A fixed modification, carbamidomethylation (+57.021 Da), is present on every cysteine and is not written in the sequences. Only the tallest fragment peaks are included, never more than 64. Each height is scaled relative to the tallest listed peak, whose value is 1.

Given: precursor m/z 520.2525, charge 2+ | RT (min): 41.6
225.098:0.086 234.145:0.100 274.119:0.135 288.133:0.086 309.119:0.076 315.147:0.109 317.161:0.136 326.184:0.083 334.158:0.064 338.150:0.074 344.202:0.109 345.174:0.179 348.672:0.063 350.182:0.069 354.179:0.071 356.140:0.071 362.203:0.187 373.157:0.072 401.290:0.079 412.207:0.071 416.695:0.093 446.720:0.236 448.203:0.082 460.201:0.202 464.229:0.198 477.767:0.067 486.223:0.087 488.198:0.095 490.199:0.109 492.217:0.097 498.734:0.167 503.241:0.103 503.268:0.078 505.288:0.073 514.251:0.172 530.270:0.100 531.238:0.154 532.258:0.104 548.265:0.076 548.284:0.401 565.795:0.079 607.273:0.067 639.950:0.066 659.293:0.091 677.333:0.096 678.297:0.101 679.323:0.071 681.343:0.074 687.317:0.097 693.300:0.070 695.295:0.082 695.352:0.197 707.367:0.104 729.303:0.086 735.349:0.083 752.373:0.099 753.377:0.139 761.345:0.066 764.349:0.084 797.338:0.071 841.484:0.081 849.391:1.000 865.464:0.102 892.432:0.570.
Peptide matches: {"FAS(-h2o)GFWQSK": 0.85}
Mods: dehydration on S3
Chemical formula: C51H66N12O12
Monoisotopic mass: 1038.4923 Da
Error: -1.8 ppm
Bond coverage: 6 of 8
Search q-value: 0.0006
Precursor neutral mass: 1038.490 Da
Stretches of unproven order: A2-S3, S8-K9
Assignments:
m/z 234.15: y2
m/z 362.20: y3
m/z 548.28: y4
m/z 695.35: y5
m/z 752.37: y6
m/z 892.43: y8
m/z 446.72: y8^2
m/z 288.13: b3
m/z 678.30: b6
m/z 345.17: y3-NH3
m/z 530.27: y4-H2O
m/z 677.33: y5-H2O
m/z 735.35: y6-NH3
m/z 274.12: int. S(-h2o)GF
m/z 460.20: int. S(-h2o)GFW

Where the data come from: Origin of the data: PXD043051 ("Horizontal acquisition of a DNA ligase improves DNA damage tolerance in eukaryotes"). The specimen is from Adineta vaga. The sample: material: whole animal soluble protein extract. Protease for the digest: trypsin. Instrument = timsTOF Pro.